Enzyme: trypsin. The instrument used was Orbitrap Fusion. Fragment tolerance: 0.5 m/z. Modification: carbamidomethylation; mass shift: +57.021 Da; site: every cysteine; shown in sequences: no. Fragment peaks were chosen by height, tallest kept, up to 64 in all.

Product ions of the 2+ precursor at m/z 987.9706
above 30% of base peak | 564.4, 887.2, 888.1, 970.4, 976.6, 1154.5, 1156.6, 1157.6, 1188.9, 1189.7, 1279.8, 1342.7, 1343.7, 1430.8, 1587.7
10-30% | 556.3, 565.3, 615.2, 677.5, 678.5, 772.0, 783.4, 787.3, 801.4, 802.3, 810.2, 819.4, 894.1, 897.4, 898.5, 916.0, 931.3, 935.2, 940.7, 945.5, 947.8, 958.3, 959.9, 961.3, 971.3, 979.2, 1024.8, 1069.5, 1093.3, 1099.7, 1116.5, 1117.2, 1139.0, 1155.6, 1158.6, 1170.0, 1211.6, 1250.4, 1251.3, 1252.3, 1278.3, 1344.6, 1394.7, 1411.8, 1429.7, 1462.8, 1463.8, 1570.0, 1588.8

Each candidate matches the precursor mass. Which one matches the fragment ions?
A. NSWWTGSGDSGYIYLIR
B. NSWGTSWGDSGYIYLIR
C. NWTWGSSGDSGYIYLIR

(B)
Matches (b and y ions) = 10 for A, 12 for B and 9 for C.

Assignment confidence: high
Fragment annotation: 564.4 = y4+, 565.3 = y4+ iso1, 615.2 = b6-H2O+, 677.5 = y5+, 801.4 = b7-H2O+, 819.4 = b7+, 897.4 = y7+, 898.5 = y7+ iso1, 931.3 = y16++, 979.2 = precursor-H2O++, 1099.7 = y9+, 1156.6 = y10+, 1342.7 = y11+, 1394.7 = b13-NH3+, 1429.7 = y12+, 1587.7 = y14+, 1588.8 = y14+ iso1